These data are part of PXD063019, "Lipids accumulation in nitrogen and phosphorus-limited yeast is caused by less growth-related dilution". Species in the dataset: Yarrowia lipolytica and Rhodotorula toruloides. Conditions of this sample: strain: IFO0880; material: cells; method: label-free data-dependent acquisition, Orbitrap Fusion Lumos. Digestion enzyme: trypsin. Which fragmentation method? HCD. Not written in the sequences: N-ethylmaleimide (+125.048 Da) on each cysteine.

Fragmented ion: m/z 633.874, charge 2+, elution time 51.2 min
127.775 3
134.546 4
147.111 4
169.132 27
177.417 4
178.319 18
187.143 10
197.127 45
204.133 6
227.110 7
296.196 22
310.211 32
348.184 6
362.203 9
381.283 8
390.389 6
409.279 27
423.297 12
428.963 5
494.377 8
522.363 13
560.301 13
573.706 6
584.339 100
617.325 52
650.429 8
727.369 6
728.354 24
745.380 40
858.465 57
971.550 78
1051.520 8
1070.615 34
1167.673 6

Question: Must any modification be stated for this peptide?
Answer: No modification to report.

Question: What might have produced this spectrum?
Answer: VPVLIQGPTSAGK
Confidence: 0.99

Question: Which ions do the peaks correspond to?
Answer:
147.11	y1
204.13	y2
362.20	y4
560.30	y6
617.33	y7
745.38	y8
858.47	y9
971.55	y10
1070.62	y11
1167.67	y12
584.34	y12^2
197.13	b2
296.20	b3
409.28	b4
522.36	b5
650.43	b6
727.37	y8-H2O
728.35	y8-NH3
169.13	a2
381.28	a4
310.21	int PVL
423.30	int PVLI

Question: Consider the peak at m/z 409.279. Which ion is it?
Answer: m/z 409.279 represents b4, namely the first 4 residues (VPVL), charge 1+.